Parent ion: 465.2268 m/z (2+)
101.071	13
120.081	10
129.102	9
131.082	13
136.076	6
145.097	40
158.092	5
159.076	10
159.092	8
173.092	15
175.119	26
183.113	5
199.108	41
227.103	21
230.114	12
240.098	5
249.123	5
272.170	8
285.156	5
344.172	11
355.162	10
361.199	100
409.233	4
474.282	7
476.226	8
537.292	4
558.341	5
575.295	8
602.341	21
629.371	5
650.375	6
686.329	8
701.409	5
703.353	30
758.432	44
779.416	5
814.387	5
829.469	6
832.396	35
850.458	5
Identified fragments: y1 +R = 175.119, y2 +W = 361.199, y3 +D = 476.226, y4 +V = 575.295, y5 +Q = 703.353, y6 +E = 832.396, b2 +PE = 227.103, b3 +Q = 355.162, y1-NH3 = 158.092, y2-NH3 = 344.172, y5-NH3 = 686.329, y6-H2O = 814.387, a2 = 199.108, immonium Q = 101.071, immonium W = 159.092
Suggested sequence: PEQVDWR
How sure: very high
Modified residues: none
Chemical formula: C41H60N12O13
Theoretical neutral mass: 928.4403 Da
Share of listed intensity explained: 56%
Bonds covered: 6 of 6

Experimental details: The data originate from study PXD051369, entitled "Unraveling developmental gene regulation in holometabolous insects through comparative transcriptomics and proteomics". Source species: Bombyx mori. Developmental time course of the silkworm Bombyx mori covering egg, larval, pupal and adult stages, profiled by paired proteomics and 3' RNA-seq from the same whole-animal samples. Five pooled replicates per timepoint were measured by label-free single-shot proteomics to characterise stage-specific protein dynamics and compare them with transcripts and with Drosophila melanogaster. Experimental condition: material: whole animal; time: egg, freshly laid (white); stage: egg. Digestion: trypsin. Acquisition details: instrument Orbitrap Exploris 480, fragmentation HCD.